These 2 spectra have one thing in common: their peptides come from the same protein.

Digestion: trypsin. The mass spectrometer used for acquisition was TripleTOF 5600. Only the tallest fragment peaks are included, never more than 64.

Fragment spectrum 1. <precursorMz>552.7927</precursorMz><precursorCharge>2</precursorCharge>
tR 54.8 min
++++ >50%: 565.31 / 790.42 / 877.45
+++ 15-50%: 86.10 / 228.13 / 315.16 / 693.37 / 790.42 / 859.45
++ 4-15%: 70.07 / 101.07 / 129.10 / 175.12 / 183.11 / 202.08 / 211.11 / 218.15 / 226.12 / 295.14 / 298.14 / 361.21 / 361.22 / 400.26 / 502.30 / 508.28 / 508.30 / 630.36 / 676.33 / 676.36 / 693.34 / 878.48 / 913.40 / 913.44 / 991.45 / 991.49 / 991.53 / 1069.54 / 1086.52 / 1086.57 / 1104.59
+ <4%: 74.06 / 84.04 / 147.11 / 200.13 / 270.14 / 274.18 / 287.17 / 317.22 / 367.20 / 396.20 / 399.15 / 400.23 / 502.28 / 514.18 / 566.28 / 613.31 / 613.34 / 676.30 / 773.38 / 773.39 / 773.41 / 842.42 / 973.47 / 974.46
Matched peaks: {"175.12": "y1 +R", "274.18": "y2 +V", "361.22": "y3 +S", "508.28": "y4 +F", "565.31": "y5 +G", "693.37": "y6 +Q", "790.42": "y7 +P", "877.45": "y8 +S", "991.49": "y9 +N", "228.13": "b2 +LN", "315.16": "b3 +S", "676.33": "y6-17", "773.39": "y7-17", "859.45": "y8-18", "973.47": "y9-18", "974.46": "y9-17", "211.11": "b2-17", "298.14": "b3-17", "913.44": "b9-17", "200.13": "a2", "287.17": "a3", "202.08": "NS internal", "226.12": "PQ internal", "70.07": "imm P", "84.04": "imm Q-17", "86.10": "imm L/I", "101.07": "imm Q"}
Peptide call: LNSPQGFSVR
Reliability: firm, 99%

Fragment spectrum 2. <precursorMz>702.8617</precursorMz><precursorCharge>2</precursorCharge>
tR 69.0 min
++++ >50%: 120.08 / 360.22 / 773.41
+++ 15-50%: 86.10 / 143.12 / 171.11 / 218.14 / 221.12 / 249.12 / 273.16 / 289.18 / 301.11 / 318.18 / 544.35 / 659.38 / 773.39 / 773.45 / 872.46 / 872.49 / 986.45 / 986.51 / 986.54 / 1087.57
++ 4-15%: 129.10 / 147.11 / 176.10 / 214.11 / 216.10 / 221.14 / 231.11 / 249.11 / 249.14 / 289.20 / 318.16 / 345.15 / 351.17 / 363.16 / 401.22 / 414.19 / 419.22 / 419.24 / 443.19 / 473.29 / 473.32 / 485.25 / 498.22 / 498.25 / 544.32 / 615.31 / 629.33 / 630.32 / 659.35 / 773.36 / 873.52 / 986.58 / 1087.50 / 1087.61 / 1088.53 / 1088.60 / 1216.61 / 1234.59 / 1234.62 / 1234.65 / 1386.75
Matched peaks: {"147.11": "y1 +K", "218.14": "y2 +A", "289.18": "y3 +A", "360.22": "y4 +A", "473.32": "y5 +I", "544.35": "y6 +A", "659.38": "y7 +D", "773.41": "y8 +N", "872.49": "y9 +V", "986.54": "y10 +N", "1087.57": "y11 +T", "1234.65": "y12 +F", "171.11": "b2 +GI", "318.18": "b3 +F", "419.24": "b4 +T", "129.10": "y1-18", "485.25": "y10-17^2+", "1216.61": "y12-18", "401.22": "b4-18", "615.31": "b6-17", "143.12": "a2", "216.10": "TN internal", "231.11": "FT-18 internal", "249.12": "FT internal", "301.11": "NDA internal", "414.19": "NDAI internal", "443.19": "NVND internal", "86.10": "imm L/I", "120.08": "imm F"}
Peptide call: GIFTNVNDAIAAAK
Reliability: firm, 99%

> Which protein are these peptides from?
LSU ribosomal protein L29P (Lreu_1735, A5VMA0, Limosilactobacillus reuteri).

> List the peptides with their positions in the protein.
GIFTNVNDAIAAAK (38-51), LNSPQGFSVR (465-474).

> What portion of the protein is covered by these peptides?
Of 477 residues, they cover 24 (5%).